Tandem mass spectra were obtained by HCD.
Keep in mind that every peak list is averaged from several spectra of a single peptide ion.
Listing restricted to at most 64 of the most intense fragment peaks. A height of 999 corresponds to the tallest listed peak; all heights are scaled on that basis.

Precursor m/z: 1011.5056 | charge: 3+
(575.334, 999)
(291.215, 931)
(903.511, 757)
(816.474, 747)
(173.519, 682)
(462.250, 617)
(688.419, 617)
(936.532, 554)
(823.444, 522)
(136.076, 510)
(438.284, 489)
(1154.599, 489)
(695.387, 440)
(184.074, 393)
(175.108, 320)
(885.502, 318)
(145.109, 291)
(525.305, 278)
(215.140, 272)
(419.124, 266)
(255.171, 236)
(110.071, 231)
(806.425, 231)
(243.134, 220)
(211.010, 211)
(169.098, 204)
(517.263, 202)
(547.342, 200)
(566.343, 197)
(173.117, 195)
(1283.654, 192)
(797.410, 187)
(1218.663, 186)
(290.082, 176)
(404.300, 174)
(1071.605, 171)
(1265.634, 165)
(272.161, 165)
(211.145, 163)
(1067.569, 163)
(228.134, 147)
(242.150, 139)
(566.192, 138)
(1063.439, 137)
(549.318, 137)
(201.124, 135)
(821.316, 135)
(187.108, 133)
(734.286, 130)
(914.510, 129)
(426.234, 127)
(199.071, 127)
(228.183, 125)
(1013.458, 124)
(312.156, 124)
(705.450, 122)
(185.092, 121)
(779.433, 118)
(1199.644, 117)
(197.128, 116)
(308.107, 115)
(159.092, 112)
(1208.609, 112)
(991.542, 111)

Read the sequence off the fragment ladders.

Precursor m/z = 1011.5056, charge = 3+, neutral mass = 3031.495 Da.

y ladder, starting at 19.018 for water plus a proton, read from the C-terminus:
y1 291.215: +272.197 = K(+144.10)
y2 438.284: +147.069 = F
y3 566.343: +128.059 = Q
y4 695.387: +129.044 = E
y5 823.444: +128.057 = Q
y6 936.532: +113.088 = L/I
y7 1067.569: +131.037 = M
y8 1154.599: +87.030 = S
y9 1283.654: +129.055 = E
Step from the last y ion to MH+: 1748.85 = a gap, left open

In the b series, reading runs from the N-terminus and begins at a proton (1.007):
b? 462.250: +461.243 = a gap, left open
b? 575.334: +113.084 = L/I
b? 688.419: +113.085 = L/I
b? 816.474: +128.055 = Q
b? 903.511: +87.037 = S
b? 1071.605: +168.094 = a gap that could be A + P
b? 1218.663: +147.058 = F

From b 1218.663, y 1283.654 and the neutral mass: 531.19 = a gap, left open

The steps fix <461.243>LLQS<168.094>F<531.19>ESMLQEQFK[iTRAQ4plex], where a mass stands for residues that they leave open. Each L may be isoleucine.

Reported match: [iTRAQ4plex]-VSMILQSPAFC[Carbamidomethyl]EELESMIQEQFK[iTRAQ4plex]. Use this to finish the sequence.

461.243: [iTRAQ4plex]-VSM, 461.243 by calculation
168.094: PA, 168.090 by calculation
531.19: C[Carbamidomethyl]EEL, 531.200 by calculation
Peptide mass: 3031.495 Da (calculated).

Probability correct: 0.99
Ions assigned:
| m/z | ion |
|---|---|
| 145.109 | whole tag |
| 169.098 | internal-PA |
| 185.092 | internal-SP |
| 215.140 | internal-EL-CO |
| 242.150 | internal-LQ |
| 243.134 | internal-EL |
| 290.082 | internal-C[Carbamidomethyl]E |
| 291.215 | y1 |
| 308.107 | internal-FC[Carbamidomethyl] |
| 419.124 | internal-C[Carbamidomethyl]EE |
| 426.234 | internal-LQSP |
| 438.284 | y2 |
| 462.250 | b3 |
| 547.342 | a4 |
| 549.318 | y3-NH3 |
| 566.192 | internal-FC[Carbamidomethyl]EE |
| 566.343 | y3 |
| 575.334 | b4 |
| 688.419 | b5 |
| 695.387 | y4 |
| 734.286 | internal-PAFC[Carbamidomethyl]EE |
| 806.425 | y5-NH3 |
| 816.474 | b6 |
| 823.444 | y5 |
| 885.502 | b7-H2O |
| 903.511 | b7 |
| 936.532 | y6 |
| 1067.569 | y7 |
| 1071.605 | b9 |
| 1154.599 | y8 |
| 1218.663 | b10 |
| 1265.634 | y9-H2O |
| 1283.654 | y9 |